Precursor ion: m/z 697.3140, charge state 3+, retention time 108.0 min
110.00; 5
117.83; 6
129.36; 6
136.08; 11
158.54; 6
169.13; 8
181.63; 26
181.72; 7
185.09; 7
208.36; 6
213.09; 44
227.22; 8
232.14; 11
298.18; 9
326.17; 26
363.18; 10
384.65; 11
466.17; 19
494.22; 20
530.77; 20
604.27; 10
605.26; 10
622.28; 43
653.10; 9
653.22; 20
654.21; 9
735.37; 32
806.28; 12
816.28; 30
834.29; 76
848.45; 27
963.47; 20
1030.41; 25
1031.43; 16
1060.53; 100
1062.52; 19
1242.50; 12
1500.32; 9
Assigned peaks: [(136.08, "immonium Y"), (185.09, "int PD-CO"), (213.09, "int PD"), (232.14, "y2"), (326.17, "int PDL"), (363.18, "y3"), (466.17, "b8^2"), (494.22, "y4"), (530.77, "y9^2"), (605.26, "y5-NH3"), (622.28, "y5"), (653.22, "b6-H2O"), (735.37, "y6"), (816.28, "b7-H2O"), (834.29, "b7"), (848.45, "y7"), (963.47, "y8"), (1030.41, "b9"), (1060.53, "y9"), (1242.50, "b11")]
Match: EN[+0.9840]SHSDYPVPDLLQMMGR - 0.90
Chemical formula: C88H136N24O31S2
Precursor mass error: -2.1 ppm
Bonds covered: 10 of 17

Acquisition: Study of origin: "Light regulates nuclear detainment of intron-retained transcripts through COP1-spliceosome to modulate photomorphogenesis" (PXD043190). The origin of the sample is Arabidopsis thaliana. The sample: genotype: DCS3 overexpression (HA tag); treatment: immunoprecipitation bait DCS3 (HA tag). Proteins were subjected to digestion with trypsin. Instrument = Orbitrap Fusion; fragmentation = HCD.